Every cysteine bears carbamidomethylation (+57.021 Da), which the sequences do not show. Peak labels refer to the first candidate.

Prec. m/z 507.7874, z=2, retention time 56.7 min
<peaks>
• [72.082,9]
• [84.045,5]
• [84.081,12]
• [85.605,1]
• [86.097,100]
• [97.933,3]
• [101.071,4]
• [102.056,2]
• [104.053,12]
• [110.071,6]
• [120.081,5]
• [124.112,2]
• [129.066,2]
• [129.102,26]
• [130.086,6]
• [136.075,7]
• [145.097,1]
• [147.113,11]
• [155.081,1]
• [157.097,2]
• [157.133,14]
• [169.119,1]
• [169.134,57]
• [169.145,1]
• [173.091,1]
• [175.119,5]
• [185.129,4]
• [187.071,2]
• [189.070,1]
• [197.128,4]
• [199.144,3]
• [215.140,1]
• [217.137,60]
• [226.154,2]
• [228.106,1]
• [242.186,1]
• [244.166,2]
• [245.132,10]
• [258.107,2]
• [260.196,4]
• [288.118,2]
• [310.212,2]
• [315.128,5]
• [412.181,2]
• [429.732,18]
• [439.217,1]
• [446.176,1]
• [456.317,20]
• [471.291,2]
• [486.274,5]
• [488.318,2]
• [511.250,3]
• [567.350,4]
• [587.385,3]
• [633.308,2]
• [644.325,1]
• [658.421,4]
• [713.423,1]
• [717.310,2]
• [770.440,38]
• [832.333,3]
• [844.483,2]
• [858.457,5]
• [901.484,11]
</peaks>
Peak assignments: 147.113 [y1 +K] | 260.196 [y2 +L] | 456.317 [y4 +PV] | 713.423 [y6 +EQ] | 770.440 [y7 +G] | 901.484 [y8 +M] | 245.132 [b2 +IM] | 129.102 [y1-18] | 130.086 [y1-17] | 242.186 [y2-18] | 567.350 [y5-17] | 217.137 [a2] | 169.134 [PV-28 internal] | 187.071 [GE internal] | 189.070 [MG internal] | 197.128 [PV internal] | 258.107 [EQ internal] | 310.212 [PVL internal] | 315.128 [GEQ internal] | 412.181 [GEQP internal] | 72.082 [imm V] | 84.045 [imm E-18] | 84.081 [imm K-17] | 86.097 [imm L/I] | 101.071 [imm Q] | 102.056 [imm E] | 104.053 [imm M]
Rank 1: IMGEQPVLK, confident
Molecular formula: C45H79N11O13S
Theoretical neutral mass: 1013.5580 Da
Error: +2.3 ppm
Intensity explained: 77%
Backbone bonds with an ion: 6 of 8
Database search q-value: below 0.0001
From protein: Opine dehydrogenase domain-containing protein (NEMVEDRAFT_v1g179381, A7RLH1)
Species: Nematostella vectensis
Observed mass: 1013.560 Da

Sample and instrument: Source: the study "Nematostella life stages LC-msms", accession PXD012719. Organism(s): Nematostella vectensis. The digestion used trypsin. Fragmentation by HCD; spectra measured on Q Exactive.